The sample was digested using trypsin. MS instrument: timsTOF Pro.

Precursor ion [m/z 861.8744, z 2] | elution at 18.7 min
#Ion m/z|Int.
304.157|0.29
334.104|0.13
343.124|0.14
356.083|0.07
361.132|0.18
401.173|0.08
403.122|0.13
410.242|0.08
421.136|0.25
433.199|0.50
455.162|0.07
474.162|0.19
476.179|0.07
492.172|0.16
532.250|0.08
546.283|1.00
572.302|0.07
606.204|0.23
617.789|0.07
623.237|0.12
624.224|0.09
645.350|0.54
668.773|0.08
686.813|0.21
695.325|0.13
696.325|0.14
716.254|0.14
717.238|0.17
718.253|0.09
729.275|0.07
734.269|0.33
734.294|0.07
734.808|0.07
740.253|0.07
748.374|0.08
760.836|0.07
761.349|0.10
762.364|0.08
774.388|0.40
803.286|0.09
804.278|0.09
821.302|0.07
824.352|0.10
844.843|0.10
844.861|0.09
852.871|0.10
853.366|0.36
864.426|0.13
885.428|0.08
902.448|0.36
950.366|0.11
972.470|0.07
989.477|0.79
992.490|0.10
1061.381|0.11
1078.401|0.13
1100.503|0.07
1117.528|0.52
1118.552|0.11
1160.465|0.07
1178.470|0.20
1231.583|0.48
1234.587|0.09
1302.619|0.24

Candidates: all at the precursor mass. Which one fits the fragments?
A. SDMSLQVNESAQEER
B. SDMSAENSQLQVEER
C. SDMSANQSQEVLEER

Option C, SDMSANQSQEVLEER. How many b and y ions does each candidate match? 7 for A, 9 for B and 17 for C.

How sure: very high
Peak annotations:
y2 304.157
b3 334.104
int(SANQ) 401.173
b4-H2O 403.122
b4 421.136
y3 433.199
b5-H2O 474.162
b5 492.172
y4 546.283
b6 606.204
y5 645.350
y12-NH3++ 686.813
y12++ 695.325
b7-H2O 716.254
b7-NH3 717.238
b7 734.269
y13++ 760.836
y6 774.388
b8-H2O 803.286
b8-NH3 804.278
b8 821.302
parent-H2O++ 852.871
parent-NH3++ 853.366
y7-NH3 885.428
y7 902.448
y8 989.477
b10-NH3 1061.381
b10 1078.401
y9-NH3 1100.503
y9 1117.528
y10 1231.583
y11 1302.619